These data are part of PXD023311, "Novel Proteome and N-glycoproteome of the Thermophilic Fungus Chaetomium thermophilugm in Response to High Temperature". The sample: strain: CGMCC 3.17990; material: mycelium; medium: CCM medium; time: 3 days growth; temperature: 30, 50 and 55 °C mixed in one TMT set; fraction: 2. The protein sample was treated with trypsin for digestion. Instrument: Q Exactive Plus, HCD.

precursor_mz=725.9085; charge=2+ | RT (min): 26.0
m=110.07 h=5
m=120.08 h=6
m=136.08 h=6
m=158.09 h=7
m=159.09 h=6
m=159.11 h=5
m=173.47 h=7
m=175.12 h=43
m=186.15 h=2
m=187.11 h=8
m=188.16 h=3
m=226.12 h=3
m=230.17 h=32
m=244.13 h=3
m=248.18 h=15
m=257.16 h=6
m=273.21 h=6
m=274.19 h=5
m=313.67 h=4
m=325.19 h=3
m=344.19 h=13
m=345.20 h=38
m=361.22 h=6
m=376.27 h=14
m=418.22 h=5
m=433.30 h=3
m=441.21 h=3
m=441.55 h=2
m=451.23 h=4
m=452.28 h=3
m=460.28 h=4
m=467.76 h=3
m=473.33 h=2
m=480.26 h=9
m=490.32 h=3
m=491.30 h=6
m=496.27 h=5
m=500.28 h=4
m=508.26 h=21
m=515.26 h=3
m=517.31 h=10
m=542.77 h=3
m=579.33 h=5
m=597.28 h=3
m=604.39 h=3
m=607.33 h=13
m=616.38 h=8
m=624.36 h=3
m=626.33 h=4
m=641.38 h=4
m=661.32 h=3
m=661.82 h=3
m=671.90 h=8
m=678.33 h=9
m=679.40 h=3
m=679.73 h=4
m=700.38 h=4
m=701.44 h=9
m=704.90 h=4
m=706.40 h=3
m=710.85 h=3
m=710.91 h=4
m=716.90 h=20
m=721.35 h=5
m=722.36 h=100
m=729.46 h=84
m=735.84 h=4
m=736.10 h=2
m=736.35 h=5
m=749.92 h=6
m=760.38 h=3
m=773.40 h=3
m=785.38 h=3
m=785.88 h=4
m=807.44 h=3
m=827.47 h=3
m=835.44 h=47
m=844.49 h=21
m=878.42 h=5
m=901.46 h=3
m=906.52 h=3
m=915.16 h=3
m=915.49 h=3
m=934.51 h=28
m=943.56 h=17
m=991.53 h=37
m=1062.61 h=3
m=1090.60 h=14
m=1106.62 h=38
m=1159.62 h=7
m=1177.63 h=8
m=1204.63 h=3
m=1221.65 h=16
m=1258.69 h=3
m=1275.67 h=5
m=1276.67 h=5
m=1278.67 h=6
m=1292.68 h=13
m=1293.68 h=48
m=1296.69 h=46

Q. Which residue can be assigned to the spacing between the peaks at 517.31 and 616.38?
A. Between the peaks lies a gap of 99.07, matching valine (V), for which the residue mass is 99.07.

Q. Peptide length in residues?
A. Residues: 11.

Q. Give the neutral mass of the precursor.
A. 1449.802 Da, calculated as (m/z − 1.00728) × 2.

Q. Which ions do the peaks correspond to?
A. b4 722.36; y7 729.46; b5 835.44; y1 175.12; y10 1106.62; b1 345.20; b7 991.53; cleaved tag 230.17; b6 934.51; b2 508.26; y8 844.49; precursor-H2O^2 716.90; y9 943.56; b8 1090.60; b3 607.33; y3-NH3 344.19; y5 517.31; a2 480.26; y6 616.38; b9 1177.63; internal VS 187.11; b9-H2O 1159.62; y1-NH3 158.09; y2-NH3 257.16; imm Y 136.08; y3 361.22; internal VS-CO 159.11; a3 579.33; y2 274.19; y5-NH3 500.28; a6 906.52; b10-H2O 1258.69; a8 1062.61; internal GVS 244.13; internal GVS-H2O 226.12; a5 807.44

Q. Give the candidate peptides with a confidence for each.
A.
* (tmt)-DYVDLVGVSVR - 99%

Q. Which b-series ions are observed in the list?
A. b1, b2, b3, b4, b5, b6, b7, b8 and b9.

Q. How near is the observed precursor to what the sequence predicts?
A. m/z (calc) = 725.9088; error = -0.4 ppm.

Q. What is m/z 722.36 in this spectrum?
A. Identity of m/z 722.36: b4 - the first 4 residues (DYVD), charge 1+.

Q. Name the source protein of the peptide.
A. enoyl-[acyl-carrier-protein] reductase (CTHT_0013250, G0S1D9, Chaetomium thermophilum), residues 211 to 221.